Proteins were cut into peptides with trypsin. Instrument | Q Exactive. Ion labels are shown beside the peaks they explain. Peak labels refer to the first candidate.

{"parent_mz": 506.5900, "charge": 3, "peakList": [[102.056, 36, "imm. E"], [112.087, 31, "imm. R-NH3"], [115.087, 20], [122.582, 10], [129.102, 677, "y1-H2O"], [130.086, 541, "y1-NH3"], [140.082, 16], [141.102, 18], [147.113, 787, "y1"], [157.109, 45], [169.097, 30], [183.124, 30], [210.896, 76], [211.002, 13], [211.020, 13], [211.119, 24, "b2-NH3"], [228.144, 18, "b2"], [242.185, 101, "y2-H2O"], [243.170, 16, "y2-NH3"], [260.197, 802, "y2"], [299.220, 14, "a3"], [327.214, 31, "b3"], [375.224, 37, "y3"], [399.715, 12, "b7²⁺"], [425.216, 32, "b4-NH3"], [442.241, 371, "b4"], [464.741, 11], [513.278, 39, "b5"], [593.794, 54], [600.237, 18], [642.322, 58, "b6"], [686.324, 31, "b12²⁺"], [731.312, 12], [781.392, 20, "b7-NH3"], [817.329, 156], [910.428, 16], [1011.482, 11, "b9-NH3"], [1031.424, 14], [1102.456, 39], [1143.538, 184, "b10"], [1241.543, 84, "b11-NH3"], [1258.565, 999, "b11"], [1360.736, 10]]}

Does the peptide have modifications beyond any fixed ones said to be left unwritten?
Modifications to report: none.

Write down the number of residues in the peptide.
Its length is 13 residues.

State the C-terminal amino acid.
K, that is, lysine.

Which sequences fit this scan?
RAVDAERETDDLK
Confidence in the match: very high

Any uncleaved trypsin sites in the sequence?
n = 2; after R1 and R7.

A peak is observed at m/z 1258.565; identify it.
That peak, m/z 1258.565, is b11: the first 11 residues (RAVDAERETDD), charge 1+.

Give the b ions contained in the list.
b2, b3, b4, b5, b6, b7, b10, b11 and b12.